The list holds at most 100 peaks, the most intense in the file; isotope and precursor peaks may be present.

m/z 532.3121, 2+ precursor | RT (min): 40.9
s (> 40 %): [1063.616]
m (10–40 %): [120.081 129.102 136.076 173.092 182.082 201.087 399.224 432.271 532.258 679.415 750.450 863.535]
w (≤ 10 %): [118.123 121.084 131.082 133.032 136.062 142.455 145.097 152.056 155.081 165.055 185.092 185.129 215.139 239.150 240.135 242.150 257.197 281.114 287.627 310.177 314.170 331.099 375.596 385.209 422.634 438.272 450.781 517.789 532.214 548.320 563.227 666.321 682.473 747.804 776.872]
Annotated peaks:
m/z 182.08: y1
m/z 310.18: y2
m/z 438.27: y3
m/z 679.42: y5
m/z 750.45: y6
m/z 863.54: y7
m/z 432.27: y7 2+
m/z 201.09: b2
m/z 314.17: b3
m/z 385.21: b4
m/z 548.32: y4-H2O
m/z 173.09: a2
m/z 1063.62: parent
m/z 136.08: Imm-Y
Proposed sequence: AELALQKKY 0.99
Explained intensity: 53% | Bond coverage: 6 of 8 | Protein: Pre-mRNA-splicing regulator WTAP (WTAP, Q15007) | Precursor neutral mass: 1062.610 Da | Order not shown by the fragments: A1-E2, L5-Q6

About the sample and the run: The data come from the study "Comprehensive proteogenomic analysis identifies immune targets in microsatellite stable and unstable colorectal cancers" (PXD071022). Sample organism: Homo sapiens. Recorded for this sample: material: primary tumor tissue (rectum); clinical group: rectum adenocarcinoma; extract: HLA class I peptides (W6/32 immunoprecipitation). The peptides went into the measurement without being digested by a protease. Data acquired on Orbitrap Ascend.